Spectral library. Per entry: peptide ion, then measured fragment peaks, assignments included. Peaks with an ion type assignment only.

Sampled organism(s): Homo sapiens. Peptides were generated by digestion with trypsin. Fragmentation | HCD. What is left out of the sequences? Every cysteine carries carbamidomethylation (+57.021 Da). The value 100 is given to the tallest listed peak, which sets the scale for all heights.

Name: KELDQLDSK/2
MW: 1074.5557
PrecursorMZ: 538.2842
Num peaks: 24
84.045 5 imm(E-18)
84.081 100 imm(K-17)
86.097 16 imm(L/I)
101.071 7 imm(Q)
101.107 10 a_1
102.055 5 imm(E)
129.102 93 y_1-18
130.086 14 y_1-17
147.112 27 y_1
216.134 11 y_2-18
234.144 69 y_2
240.134 16 b_2-18
241.117 7 b_2-17
258.143 5 b_2
349.170 8 y_3
357.175 6 int LDQ
462.257 5 y_4
486.256 8 b_4
529.772 15 p-17^2
590.313 7 y_5
705.342 8 y_6
818.421 19 y_7
842.423 19 b_7
947.470 14 y_8
Assignment confidence: almost certain

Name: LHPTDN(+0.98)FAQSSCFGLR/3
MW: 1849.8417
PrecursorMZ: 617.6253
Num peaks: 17
101.072 16 imm(Q)
110.072 17 imm(H)
120.082 70 imm(F)
133.044 15 imm(C(cam))
175.120 24 y_1
251.152 45 b_2
345.226 21 y_3
429.165 22 int PTDN(+0.98)
468.724 14 y_8-18^2
492.296 25 y_4
652.326 20 y_5
679.307 20 b_6
739.359 35 y_6
826.386 100 b_7
897.418 12 b_8
937.426 11 y_8-17
954.453 19 y_8
Assignment confidence: almost certain

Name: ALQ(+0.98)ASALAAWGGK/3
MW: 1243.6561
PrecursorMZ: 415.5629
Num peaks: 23
115.087 15 int AA-28
129.103 36 y_1-18
130.087 13 y_1-17
143.082 14 int AA
147.114 21 y_1
157.135 100 a_2
159.077 9 int AS
159.093 42 imm(W)
173.093 11 int Q(+0.98)A-28
185.130 43 b_2
201.088 9 int Q(+0.98)A
204.135 36 y_2
215.609 14 y_4-17^2
243.136 13 int LQ(+0.98)
261.157 97 y_3
314.173 19 b_3
447.237 91 y_4
454.233 30 b_5-18
518.276 72 y_5
525.269 19 b_6-18
543.279 19 b_6
589.313 92 y_6
702.401 15 y_7
Assignment confidence: almost certain